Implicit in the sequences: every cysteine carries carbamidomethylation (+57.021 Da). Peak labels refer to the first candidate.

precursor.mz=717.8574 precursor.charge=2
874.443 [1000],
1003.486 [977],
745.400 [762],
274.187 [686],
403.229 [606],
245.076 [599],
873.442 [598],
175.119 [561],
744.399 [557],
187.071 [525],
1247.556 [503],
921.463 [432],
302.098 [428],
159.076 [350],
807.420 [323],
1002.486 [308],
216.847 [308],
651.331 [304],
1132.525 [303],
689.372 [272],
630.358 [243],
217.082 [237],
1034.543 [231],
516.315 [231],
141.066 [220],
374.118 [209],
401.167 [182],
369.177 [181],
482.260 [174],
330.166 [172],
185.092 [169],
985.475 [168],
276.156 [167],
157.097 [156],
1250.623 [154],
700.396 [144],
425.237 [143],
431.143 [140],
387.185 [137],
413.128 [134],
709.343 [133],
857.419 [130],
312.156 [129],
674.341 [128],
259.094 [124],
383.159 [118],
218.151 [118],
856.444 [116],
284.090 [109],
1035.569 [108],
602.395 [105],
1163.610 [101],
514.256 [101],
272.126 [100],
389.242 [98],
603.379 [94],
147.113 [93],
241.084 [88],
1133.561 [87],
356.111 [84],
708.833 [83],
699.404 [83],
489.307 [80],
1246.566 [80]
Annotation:
- y(1), 147.113
- y(2), 218.151
- y(7), 651.331
- y(9), 807.420
- y(10), 921.463
- y(11), 1034.543
- y(13), 1250.623
- y(14)++, 674.341
- b(2), 185.092
- b(3), 272.126
- b(4), 401.167
- b(5), 514.256
- b(4)-H2O, 383.159
- a(2), 157.097
- precursor-NH3++, 709.343
Peptide matches:
1. SPSELNGVSTASSAK | 0.99
Modified residues: none | Elemental formula: C58H99N17O25 | Precursor mass error: +0.3 ppm | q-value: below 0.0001 | Source protein: SH3 domain containing GRB2 like 3, endophilin A3 (SH3GL3, A0AAA9SU57) | Location: 356-370 | Species: Bos taurus | Neutral mass: 1433.700 Da
Probably co-isolated: GEDEEENNLEVR/2 at m/z 716.81, with y(1) 175.119, b(2) 187.071, y(2) 274.187, b(3) 302.098, y(3) 403.229, b(4) 431.143, y(4) 516.315, y(5) 630.358, y(6) 744.399, y(7) 873.442, y(8) 1002.486

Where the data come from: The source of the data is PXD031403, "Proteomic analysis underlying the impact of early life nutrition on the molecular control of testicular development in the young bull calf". The origin of the sample is Bos taurus. Experimental condition: material: testes parenchyma. Peptides were produced with trypsin as the protease. Peptides were fragmented with HCD and the spectra were recorded on Q Exactive.